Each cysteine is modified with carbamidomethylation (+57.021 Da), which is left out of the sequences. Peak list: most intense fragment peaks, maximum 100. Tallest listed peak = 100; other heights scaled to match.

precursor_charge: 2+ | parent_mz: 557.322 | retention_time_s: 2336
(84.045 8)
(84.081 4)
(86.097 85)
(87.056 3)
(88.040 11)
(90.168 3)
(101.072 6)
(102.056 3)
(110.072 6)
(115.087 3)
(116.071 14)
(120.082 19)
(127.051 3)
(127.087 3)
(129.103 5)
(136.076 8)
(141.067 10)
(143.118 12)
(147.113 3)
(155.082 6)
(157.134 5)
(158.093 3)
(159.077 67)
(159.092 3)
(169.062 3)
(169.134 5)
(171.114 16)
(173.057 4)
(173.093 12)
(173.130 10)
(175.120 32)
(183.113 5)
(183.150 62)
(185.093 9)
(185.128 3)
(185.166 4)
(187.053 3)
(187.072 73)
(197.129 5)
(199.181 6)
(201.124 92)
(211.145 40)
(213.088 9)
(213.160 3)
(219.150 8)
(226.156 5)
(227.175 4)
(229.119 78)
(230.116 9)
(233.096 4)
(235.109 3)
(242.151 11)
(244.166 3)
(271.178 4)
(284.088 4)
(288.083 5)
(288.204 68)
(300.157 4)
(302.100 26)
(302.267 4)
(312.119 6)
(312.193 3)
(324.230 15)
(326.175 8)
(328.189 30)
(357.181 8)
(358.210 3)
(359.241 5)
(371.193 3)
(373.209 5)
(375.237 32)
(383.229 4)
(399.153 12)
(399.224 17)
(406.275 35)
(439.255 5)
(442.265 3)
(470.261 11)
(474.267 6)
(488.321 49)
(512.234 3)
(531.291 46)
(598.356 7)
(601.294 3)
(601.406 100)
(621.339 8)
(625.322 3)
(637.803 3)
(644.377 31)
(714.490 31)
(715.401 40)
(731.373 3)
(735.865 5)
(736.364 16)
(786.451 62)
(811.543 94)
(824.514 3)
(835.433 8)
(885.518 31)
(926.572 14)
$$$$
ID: DIVAAIGADLR
Reliability: 99%
Mods: none
Calculated monoisotopic mass: 1112.6190 Da
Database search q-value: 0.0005
Protein match: Aldehyde dehydrogenase (ALDH3A2, A0A3Q2HBG5)
Measured neutral mass: 1112.629 Da
Order not fixed by the main ion series: D1-I2, A8-D9
Annotated peaks: 86.097 L/I immonium | 88.040 a1 | 158.093 y1-17 | 175.120 y1 | 201.124 a2 | 229.119 b2 | 242.151 int VAA | 271.178 y2-17 | 288.204 y2 | 300.157 int ADL | 328.189 b3 | 357.181 int IGAD | 358.210 y7(2+) | 399.224 b4 | 442.265 a5 | 470.261 b5 | 474.267 y4 | 531.291 y5 | 644.377 y6 | 786.451 y8 | 885.518 y9
Likely also present: DADPILISLR (2+, m/z 556.82): 187.072 b2 | 302.100 b3 | 375.237 y3 | 399.153 b4 | 488.321 y4 | 512.234 b5 | 601.406 y5 | 625.322 b6 | 714.490 y6 | 811.543 y7 | 926.572 y8

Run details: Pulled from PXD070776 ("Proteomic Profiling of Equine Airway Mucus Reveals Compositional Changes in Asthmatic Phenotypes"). Source organism: Equus caballus. Conditions of this sample: material: airway mucus from bronchoalveolar lavage fluid; extract: Alcian Blue precipitated mucus pellet, FASP tryptic digest. Protein cleavage by trypsin. The measurements used Q Exactive HF as the mass spectrometer and HCD for fragmentation.